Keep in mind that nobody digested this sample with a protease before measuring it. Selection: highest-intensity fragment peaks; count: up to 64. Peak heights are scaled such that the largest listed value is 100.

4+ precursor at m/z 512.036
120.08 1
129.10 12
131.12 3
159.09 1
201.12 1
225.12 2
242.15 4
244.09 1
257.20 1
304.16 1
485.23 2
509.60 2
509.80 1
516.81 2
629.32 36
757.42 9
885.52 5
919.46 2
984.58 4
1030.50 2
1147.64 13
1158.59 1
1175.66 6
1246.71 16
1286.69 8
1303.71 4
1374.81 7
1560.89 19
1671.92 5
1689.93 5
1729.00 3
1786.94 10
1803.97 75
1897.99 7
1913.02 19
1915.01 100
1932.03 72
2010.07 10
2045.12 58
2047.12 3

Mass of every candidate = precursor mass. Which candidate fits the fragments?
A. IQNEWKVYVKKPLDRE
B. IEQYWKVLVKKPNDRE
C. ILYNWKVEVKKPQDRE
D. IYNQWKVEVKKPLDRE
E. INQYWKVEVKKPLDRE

Option: A; peptide: IQNEWKVYVKKPLDRE.

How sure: 99%
Annotated peaks:
304.16 y2
629.32 y5
757.42 y6
885.52 y7
984.58 y8
1147.64 y9
1246.71 y10
1374.81 y11
1560.89 y12
1689.93 y13
1803.97 y14
1932.03 y15
242.15 b2
485.23 b4
1671.92 y13-H2O
1786.94 y14-NH3
1915.01 y15-NH3
225.12 b2-NH3
2045.12 p
244.09 int. NE
257.20 int. KK
159.09 imm. W